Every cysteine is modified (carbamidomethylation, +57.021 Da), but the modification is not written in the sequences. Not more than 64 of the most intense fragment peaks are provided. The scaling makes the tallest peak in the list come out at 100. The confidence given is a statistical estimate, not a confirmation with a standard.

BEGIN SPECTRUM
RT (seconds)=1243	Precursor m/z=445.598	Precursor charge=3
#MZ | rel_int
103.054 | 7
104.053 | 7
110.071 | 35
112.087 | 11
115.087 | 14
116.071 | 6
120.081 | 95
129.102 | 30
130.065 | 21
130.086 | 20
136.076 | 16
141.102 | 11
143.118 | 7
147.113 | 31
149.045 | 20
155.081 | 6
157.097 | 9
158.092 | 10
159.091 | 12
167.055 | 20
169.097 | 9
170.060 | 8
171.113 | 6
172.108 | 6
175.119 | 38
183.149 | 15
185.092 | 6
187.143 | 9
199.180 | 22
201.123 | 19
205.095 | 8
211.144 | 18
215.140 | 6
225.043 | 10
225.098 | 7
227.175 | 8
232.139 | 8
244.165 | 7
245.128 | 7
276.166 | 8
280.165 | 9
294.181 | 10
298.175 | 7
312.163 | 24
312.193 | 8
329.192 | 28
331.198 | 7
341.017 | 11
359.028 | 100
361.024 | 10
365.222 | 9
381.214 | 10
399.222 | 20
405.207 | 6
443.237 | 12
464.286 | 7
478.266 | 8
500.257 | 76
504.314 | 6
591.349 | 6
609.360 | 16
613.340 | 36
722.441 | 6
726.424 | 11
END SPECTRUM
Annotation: 500.257 y5; 175.119 y1; 613.340 y6; 329.192 y3; 312.163 y3-NH3; 399.222 b4; 609.360 b6; 443.237 y4; 112.087 imm(R-NH3); 726.424 y7; 381.214 b4-H2O; 158.092 y1-NH3; 294.181 internal PLT-H2O; 157.097 a2; 280.165 b3-H2O; 232.139 y2; 312.193 internal PLT; 478.266 b5-H2O; 298.175 b3; 591.349 b6-H2O; 722.441 b7; 185.092 b2
ID: SPLTPILLGNPGR
P(correct): 0.99
Monoisotopic mass: 1333.7718 Da; Source protein: 11-beta-hydroxysteroid dehydrogenase 1 (Hsd11b1, P50172); Residues: 261-273; Precursor neutral mass: 1333.772 Da; Residues the ladder does not order: S1-P2, P5-I6

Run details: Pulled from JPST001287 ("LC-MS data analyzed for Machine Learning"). Sampled organism(s): Mus musculus. Method study using machine learning to classify true peptide chromatographic peaks versus noise in LC-MS/MS data. Tryptic digests of a single mouse liver were analysed unlabelled for algorithm training and evaluation, and as a 1:1 mixture of light and heavy dimethyl-labelled peptides for a quantitative test. Conditions of this sample: strain: C57BL/6; material: liver; health: healthy adult male; extract: tryptic and Lys-C peptides. Proteins were digested with trypsin. The spectra were recorded on Q Exactive.